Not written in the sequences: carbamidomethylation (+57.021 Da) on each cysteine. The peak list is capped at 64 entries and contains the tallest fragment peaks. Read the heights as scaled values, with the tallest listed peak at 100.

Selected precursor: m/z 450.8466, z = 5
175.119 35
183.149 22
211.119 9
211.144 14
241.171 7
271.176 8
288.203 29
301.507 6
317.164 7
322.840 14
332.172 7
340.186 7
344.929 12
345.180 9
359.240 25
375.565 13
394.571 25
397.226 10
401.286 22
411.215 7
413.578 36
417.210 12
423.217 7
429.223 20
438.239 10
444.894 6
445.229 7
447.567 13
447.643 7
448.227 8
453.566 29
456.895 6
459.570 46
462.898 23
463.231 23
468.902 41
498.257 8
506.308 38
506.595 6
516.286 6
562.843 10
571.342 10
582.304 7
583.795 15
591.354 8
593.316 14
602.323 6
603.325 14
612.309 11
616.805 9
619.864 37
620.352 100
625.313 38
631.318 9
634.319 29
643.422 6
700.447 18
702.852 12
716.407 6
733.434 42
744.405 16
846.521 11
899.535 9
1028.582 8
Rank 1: RRPVM[Oxidation]SNHTATHILNFALR
Confidence: 0.99
Modifications: oxidation on M5
Formula: C97H160N34O26S
Monoisotopic mass: 2249.1964 Da
Precursor mass error: +0.1 ppm
Intensity explained: 45%
Bond coverage: 11 of 18
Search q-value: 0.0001
Source protein: Alanine--tRNA ligase, cytoplasmic (Aars1, Q8BGQ7)
Precursor neutral mass: 2249.197 Da
Residues whose order the peaks leave open: R1-N7, T9-A10
Annotation:
175.12  y1
271.18  y2-NH3
288.20  y2
332.17  b8^3
359.24  y3
423.22  b11^3
429.22  b7^2
468.90  b12^3
506.31  y4
506.60  b13^3
582.30  b15^3
583.80  b10^2
603.33  y5-NH3
620.35  y5
625.31  b11-H2O^2
634.32  b11^2
702.85  b12^2
716.41  y6-NH3
733.43  y6
846.52  y7

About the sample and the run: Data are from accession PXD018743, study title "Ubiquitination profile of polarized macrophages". The sample was sourced from Mus musculus. Experimental condition: material: macrophages; treatment: vehicle (PBS); extract: K-ε-GG ubiquitin remnant peptide enrichment. Protease used: trypsin. MS2 spectra: HCD, acquired on Q Exactive.